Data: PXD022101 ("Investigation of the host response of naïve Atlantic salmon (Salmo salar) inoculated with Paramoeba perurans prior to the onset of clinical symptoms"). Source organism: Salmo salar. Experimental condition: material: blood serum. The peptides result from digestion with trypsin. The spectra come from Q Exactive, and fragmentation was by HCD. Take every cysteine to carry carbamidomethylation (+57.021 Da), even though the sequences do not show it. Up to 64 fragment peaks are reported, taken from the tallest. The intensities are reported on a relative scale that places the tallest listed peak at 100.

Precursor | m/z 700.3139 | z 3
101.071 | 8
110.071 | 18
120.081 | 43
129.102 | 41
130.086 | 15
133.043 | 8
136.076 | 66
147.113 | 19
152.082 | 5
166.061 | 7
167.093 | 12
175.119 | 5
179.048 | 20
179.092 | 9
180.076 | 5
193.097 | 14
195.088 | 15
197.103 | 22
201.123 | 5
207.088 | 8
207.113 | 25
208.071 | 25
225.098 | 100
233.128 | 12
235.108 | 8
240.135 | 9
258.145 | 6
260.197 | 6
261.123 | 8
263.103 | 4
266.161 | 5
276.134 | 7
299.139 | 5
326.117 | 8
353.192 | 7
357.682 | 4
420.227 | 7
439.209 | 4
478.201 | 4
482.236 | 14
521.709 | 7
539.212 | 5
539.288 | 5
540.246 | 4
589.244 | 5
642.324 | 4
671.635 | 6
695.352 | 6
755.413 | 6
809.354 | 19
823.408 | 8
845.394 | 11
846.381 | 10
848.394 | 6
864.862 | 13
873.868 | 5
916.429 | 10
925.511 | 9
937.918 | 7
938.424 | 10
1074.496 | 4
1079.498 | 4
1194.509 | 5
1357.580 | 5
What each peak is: nothing assigned
Ranking: not identified